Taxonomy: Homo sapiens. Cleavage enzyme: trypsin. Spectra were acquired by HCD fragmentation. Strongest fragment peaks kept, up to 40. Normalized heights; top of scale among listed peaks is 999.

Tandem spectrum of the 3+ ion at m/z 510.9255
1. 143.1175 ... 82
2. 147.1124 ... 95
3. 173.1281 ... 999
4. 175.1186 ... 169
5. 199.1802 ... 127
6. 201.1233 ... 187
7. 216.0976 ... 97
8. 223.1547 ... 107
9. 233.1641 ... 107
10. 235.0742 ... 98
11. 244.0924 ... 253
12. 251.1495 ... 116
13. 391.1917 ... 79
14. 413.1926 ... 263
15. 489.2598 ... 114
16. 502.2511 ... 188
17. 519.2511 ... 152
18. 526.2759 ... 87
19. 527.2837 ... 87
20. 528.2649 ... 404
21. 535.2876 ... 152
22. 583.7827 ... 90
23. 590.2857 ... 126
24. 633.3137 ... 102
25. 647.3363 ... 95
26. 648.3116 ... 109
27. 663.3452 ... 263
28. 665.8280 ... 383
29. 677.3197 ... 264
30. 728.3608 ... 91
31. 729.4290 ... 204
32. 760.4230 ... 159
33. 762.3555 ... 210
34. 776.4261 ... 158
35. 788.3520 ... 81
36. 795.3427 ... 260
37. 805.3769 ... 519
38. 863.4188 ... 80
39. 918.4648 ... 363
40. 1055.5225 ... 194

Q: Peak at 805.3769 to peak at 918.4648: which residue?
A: Delta = 113.0879; match: leucine or isoleucine (L/I) (residue mass 113.0841).

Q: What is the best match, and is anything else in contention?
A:
- SIFQHIQSAQSQ(deam)R - highly likely

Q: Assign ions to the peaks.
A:
173.1281  a2
175.1186  y1
201.1233  b2
216.0976  QS internal
223.1547  HI-CO internal
251.1495  HI internal
391.1917  y3
413.1926  FQH internal
519.2511  y4
526.2759  IFQH internal
528.2649  y9++
583.7827  y10-NH3++
590.2857  y5
665.8280  y11++
677.3197  y6
788.3520  y7-NH3
805.3769  y7
918.4648  y8
1055.5225  y9

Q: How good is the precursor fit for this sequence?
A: Error -2.6 ppm vs. calculated m/z 510.9268.

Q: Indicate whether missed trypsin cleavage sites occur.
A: None.

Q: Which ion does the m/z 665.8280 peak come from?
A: For m/z 665.8280, the assignment is y11++: the last 11 residues (FQHIQSAQSQR), charge 2+.